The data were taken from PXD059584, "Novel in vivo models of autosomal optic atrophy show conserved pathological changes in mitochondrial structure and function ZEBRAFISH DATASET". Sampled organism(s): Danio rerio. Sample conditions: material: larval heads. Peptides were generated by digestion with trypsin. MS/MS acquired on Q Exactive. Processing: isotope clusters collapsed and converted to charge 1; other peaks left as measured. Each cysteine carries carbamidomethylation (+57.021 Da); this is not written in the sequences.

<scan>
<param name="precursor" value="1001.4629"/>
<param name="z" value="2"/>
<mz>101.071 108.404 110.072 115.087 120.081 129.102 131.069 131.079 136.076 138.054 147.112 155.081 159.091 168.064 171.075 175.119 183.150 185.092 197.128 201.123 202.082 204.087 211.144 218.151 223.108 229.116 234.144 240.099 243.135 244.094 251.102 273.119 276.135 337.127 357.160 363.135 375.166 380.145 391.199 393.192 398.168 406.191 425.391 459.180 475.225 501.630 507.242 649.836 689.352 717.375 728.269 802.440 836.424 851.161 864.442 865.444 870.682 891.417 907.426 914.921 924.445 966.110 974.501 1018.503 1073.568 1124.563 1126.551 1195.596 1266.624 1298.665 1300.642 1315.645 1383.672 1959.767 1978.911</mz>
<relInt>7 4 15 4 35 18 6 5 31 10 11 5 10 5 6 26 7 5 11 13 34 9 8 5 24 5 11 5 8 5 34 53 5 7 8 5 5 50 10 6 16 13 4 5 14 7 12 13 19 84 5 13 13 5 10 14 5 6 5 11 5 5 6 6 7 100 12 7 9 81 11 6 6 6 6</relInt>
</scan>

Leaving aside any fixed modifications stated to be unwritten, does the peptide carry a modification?
None to report.

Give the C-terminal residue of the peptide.
Residue: lysine (K).

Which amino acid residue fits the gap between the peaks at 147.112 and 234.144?
The step is 87.032; serine (S) has residue mass 87.032 and matches it.

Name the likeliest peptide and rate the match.
SNAFSNDAAPYFPLTGDSK, 0.99

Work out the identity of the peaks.
1124.56,y10+
717.38,y7+
273.12,b3+
120.08,immonium F
202.08,b2+
136.08,immonium Y
129.10,y1-H2O+
406.19,y4+
507.24,y5+
234.14,y2+
147.11,y1+
864.44,y8+
1266.62,y12+
1195.60,y11+

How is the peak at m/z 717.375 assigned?
The ion y7+ gives the peak at m/z 717.375; it corresponds to the last 7 residues (PLTGDSK), charge 1+.

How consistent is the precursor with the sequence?
The calculated m/z comes out at 1001.4631, for an error of -0.2 ppm.

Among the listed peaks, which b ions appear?
b2 and b3.

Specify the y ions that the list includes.
y1, y2, y4, y5, y7, y8, y10, y11 and y12.